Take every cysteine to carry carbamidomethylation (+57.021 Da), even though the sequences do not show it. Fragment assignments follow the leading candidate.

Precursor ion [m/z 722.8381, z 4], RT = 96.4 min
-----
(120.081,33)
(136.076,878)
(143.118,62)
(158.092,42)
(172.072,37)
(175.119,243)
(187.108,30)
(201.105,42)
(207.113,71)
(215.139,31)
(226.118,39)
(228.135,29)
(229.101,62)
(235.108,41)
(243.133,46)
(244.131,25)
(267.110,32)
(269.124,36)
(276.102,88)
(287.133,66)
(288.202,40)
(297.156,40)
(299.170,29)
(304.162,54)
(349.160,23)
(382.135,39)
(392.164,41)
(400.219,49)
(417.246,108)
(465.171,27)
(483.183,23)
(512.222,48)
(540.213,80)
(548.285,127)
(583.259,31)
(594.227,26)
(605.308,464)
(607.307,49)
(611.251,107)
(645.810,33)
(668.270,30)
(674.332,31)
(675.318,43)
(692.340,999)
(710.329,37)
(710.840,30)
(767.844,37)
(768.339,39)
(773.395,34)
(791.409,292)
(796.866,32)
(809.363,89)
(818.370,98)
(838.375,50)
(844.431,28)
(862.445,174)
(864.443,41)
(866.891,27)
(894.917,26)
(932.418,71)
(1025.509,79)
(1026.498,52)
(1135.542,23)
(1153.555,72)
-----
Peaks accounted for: imm Y (136.08) | y(1)-NH3 (158.09) | b(2) (172.07) | y(1) (175.12) | VS internal (187.11) | PM-CO internal (201.11) | YA-CO internal (207.11) | IT internal (215.14) | VSG-H2O internal (226.12) | GGI internal (228.14) | PM internal (229.10) | YA internal (235.11) | IE internal (243.13) | VSG internal (244.13) | HE internal (267.11) | SGM internal (276.10) | y(2)-NH3 (287.13) | AGGI internal (299.17) | y(2) (304.16) | HED internal (382.14) | PMY internal (392.16) | y(3)-NH3 (400.22) | y(3) (417.25) | HEDT internal (483.18) | b(12)-NH3²⁺ (512.22) | b(6) (540.21) | y(4) (548.29) | a(7) (583.26) | b(7)-NH3 (594.23) | y(5) (605.31) | b(7) (611.25) | b(14)²⁺ (645.81) | b(8) (668.27) | y(6)-H2O (674.33) | y(6)-NH3 (675.32) | y(6) (692.34) | b(15)²⁺ (710.33) | b(16)²⁺ (767.84) | b(16)²⁺ 13C (768.34) | y(7)-H2O (773.40) | y(7) (791.41) | b(17)-H2O²⁺ (809.36) | b(17)²⁺ (818.37) | b(10) (838.38) | y(8)-H2O (844.43) | y(8) (862.45) | b(18)²⁺ (866.89) | b(19)²⁺ (932.42) | y(9) (1025.51) | b(13)-H2O (1135.54) | b(13) (1153.56)
Top candidate: GNSSGHAGGITTLHEDTPMYAVSGMIER [almost certain]
PTMs: none
Molecular formula: C120H190N36O43S2
Calculated mass: 2887.3229 Da
Precursor mass error: +0.1 ppm
Explained intensity: 92%
Backbone bonds with an ion: 20 of 27
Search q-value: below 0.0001
Source protein: Type IV secretion system protein (pilX11, B1VJ56)
Protein positions: 258-285
Species: Proteus mirabilis
Order taken from the database: G1-N2, S3-H6, G9-I10, T11-L13

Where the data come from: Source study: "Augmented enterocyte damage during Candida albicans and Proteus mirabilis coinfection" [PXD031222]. Species listed for the study: Candida albicans and Proteus mirabilis HI4320. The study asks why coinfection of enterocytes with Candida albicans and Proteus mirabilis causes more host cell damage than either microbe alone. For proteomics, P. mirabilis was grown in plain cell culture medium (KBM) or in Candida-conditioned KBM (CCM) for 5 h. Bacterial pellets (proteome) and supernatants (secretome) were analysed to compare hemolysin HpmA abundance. Sample details: strain: HI4320; medium: KBM cell culture medium; treatment: none (unconditioned medium); time: 5 h. The protein sample was treated with trypsin for digestion. Measured on Q Exactive HF.